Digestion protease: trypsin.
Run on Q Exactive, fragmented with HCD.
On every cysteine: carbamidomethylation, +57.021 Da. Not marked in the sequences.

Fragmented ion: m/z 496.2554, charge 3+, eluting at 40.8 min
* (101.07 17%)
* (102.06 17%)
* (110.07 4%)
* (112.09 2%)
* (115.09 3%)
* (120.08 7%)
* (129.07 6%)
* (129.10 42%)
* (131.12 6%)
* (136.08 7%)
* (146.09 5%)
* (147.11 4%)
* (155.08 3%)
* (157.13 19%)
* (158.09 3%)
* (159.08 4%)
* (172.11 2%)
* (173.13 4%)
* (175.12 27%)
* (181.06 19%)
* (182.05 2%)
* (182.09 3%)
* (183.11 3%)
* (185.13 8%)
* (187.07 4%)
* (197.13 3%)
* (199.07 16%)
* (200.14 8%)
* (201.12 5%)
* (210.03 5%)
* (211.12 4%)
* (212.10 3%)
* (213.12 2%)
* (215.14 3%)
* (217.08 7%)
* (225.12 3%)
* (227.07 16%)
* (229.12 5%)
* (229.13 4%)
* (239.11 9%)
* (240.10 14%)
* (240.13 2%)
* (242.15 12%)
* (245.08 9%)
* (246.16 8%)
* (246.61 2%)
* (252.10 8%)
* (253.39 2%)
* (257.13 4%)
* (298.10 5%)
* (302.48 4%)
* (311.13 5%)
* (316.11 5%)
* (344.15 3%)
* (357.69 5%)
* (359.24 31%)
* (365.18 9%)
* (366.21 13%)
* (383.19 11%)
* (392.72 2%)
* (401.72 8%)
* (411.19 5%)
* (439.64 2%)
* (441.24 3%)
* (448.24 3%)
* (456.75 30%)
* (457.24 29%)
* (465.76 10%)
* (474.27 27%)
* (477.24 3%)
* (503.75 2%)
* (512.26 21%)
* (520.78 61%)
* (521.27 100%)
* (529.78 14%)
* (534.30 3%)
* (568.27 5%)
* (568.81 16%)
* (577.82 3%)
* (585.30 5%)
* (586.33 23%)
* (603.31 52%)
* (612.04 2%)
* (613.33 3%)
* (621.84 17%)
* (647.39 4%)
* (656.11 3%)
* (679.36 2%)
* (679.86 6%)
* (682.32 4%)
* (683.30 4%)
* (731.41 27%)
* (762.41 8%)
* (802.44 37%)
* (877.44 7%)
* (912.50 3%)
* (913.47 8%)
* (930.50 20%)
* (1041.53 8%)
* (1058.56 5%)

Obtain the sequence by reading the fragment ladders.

The precursor's neutral mass is 1485.744 Da, given m/z 496.2554 and charge 3+.

y series | from C-terminus | start H2O + H+ (19.018):
y1 175.12: +156.10 = R
y2 246.16: +71.04 = A
y3 359.24: +113.08 = L/I
y4 474.27: +115.03 = D
y5 603.31: +129.04 = E
y6 731.41: +128.10 = K
y7 802.44: +71.03 = A
y8 930.50: +128.06 = Q
y9 1058.56: +128.06 = Q
Subtract the last y ion from the whole peptide (MH+): 428.19 = an unread stretch

Start at 1.007 (a proton) and follow the b series from the N-terminus:
b2 245.08: +244.07 = a gap that may be D + E, or M(+15.99) + P (this step gives no order)
b3 316.11: +71.03 = A

The complement of y 1058.56 lies 113.09 from b 316.11: L/I

The steps fix (244.07 Da)ALQQAKEDLAR, where a mass stands for residues that they leave open. L stands for leucine or isoleucine, which have the same mass.

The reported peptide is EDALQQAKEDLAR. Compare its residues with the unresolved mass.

- ED: calculated 244.070, observed 244.07
The peptide's calculated mass is 1485.742 Da.

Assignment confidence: 99%
Annotated peaks: 175.12 y1 | 246.16 y2 | 359.24 y3 | 474.27 y4 | 603.31 y5 | 731.41 y6 | 366.21 y6^2 | 802.44 y7 | 401.72 y7^2 | 930.50 y8 | 465.76 y8^2 | 1058.56 y9 | 529.78 y9^2 | 586.33 y10^2 | 621.84 y11^2 | 679.36 y12^2 | 245.08 b2 | 316.11 b3 | 158.09 y1-NH3 | 229.13 y2-NH3 | 457.24 y4-NH3 | 585.30 y5-H2O | 357.69 y6-NH3^2 | 392.72 y7-H2O^2 | 912.50 y8-H2O | 913.47 y8-NH3 | 456.75 y8-H2O^2 | 1041.53 y9-NH3 | 520.78 y9-H2O^2 | 521.27 y9-NH3^2 | 577.82 y10-NH3^2 | 613.33 y11-NH3^2 | 227.07 b2-H2O | 298.10 b3-H2O | 411.19 b4-H2O | 102.06 a1 | 217.08 a2 | 157.13 int(AL-CO) | 159.08 int(DA-CO) | 185.13 int(AL) | 187.07 int(DA) | 200.14 int(AK) | 201.12 int(DL-CO) | 229.12 int(DL) | 242.15 int(LQ) | 257.13 int(QQ) | 441.24 int(ALQQ) | 101.07 imm Q | 112.09 imm R-NH3